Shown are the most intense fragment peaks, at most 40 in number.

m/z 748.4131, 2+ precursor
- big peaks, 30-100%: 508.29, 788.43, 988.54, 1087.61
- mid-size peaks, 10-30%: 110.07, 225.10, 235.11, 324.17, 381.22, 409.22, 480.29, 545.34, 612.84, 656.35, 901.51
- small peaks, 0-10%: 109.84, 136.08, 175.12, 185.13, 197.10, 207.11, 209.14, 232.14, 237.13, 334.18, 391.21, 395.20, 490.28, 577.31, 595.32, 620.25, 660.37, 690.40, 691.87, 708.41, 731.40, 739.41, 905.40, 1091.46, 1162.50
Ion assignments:
  175.12 y1 +R
  232.14 y2 +G
  545.34 y5 +TVI
  660.37 y6 +D
  731.40 y7 +A
  788.43 y8 +G
  901.51 y9 +I
  988.54 y10 +S
  1087.61 y11 +V
  612.84 y12^2 +H
  656.35 y13^2 +S
  691.87 y14^2 +A
  185.13 b2 +IA
  409.22 b4 +SH
  508.29 b5 +V
  595.32 b6 +S
  708.41 b7 +I
  391.21 b4-H2O
  490.28 b5-H2O
  577.31 b6-H2O
  690.40 b7-H2O
  381.22 a4
  480.29 a5
  739.41 p-H2O^2
  197.10 SH-CO internal
  209.14 HV-CO internal
  225.10 SH internal
  237.13 HV internal
  324.17 SHV internal
  395.20 ASHV internal
  110.07 immonium H
Peptide candidates:
- IASHVSIGADTVIGR [secure, 99%]
Modified residues: none
Calculated mass: 1494.8154 Da
Precursor mass error: -2.5 ppm
Share of listed intensity explained: 90%
Cleavages seen: 12 of 14
Protein match: UDP-3-O-acylglucosamine N-acyltransferase (lpxD, A1B1F2)
Residues: 135-149
Taxon: Paracoccus denitrificans
Observed mass: 1494.812 Da
Order taken from the database: T11-I13

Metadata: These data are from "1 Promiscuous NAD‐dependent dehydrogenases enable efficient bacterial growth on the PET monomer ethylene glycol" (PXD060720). The material is from Paracoccus denitrificans SD1. Sample details: material: cells. For digestion, trypsin was used. Fragmentation by HCD; spectra measured on Orbitrap Exploris 480.